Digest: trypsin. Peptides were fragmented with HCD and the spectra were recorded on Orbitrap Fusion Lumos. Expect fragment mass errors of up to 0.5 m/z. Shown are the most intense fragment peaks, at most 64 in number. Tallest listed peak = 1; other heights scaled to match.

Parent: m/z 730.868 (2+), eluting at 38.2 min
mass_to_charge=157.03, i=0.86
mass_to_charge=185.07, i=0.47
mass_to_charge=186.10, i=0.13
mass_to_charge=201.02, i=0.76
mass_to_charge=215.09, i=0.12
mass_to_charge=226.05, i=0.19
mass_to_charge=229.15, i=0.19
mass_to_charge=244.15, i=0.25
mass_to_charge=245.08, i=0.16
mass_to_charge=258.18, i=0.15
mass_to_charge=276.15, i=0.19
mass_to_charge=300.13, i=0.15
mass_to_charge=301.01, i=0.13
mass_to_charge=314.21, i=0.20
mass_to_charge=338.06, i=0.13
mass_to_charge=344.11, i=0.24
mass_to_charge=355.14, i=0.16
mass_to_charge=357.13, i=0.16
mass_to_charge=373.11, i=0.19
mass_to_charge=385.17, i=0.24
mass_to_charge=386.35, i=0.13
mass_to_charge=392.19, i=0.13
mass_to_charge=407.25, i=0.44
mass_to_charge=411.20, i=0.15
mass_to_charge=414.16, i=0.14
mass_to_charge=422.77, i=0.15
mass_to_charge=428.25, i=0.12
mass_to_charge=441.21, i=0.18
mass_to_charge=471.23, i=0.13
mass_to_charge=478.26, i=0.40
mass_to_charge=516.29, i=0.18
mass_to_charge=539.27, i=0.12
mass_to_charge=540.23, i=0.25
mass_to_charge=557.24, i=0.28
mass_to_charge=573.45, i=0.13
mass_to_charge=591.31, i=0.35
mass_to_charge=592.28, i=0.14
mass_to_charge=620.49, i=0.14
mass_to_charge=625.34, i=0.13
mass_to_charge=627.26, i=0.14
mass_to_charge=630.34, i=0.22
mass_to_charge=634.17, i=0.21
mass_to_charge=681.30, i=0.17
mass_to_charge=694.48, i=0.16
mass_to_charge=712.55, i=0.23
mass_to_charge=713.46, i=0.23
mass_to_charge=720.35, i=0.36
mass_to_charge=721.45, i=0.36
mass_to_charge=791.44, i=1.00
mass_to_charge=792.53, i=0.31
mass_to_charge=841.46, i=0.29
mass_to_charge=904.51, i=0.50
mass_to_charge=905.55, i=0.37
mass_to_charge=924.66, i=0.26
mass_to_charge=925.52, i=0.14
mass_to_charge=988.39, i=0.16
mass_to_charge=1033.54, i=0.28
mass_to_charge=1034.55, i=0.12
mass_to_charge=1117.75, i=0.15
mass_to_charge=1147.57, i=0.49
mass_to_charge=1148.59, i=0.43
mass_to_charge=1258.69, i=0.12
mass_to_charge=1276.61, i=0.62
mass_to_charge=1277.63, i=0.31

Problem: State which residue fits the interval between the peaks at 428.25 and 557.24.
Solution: The step is 128.99; glutamate (E) has residue mass 129.04 and matches it.

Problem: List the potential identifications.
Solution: ALENELAELAMEK (almost certain)

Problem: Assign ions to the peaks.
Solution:
157.03  a2+
185.07  b2+
258.18  y2-H2O+
276.15  y2+
314.21  b3+
407.25  y3+
411.20  b4-NH3+
428.25  b4+
478.26  y4+
539.27  b5-H2O+
540.23  b5-NH3+
557.24  b5+
591.31  y5+
592.28  y5+ isotope
720.35  y6+
721.45  p-H2O++
791.44  y7+
792.53  y7+ isotope
904.51  y8+
1033.54  y9+
1034.55  y9+ isotope
1147.57  y10+
1148.59  y10+ isotope
1276.61  y11+
1277.63  y11+ isotope

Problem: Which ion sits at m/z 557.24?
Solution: At m/z 557.24 the ion is b5+, which denotes the first 5 residues (ALENE), charge 1+.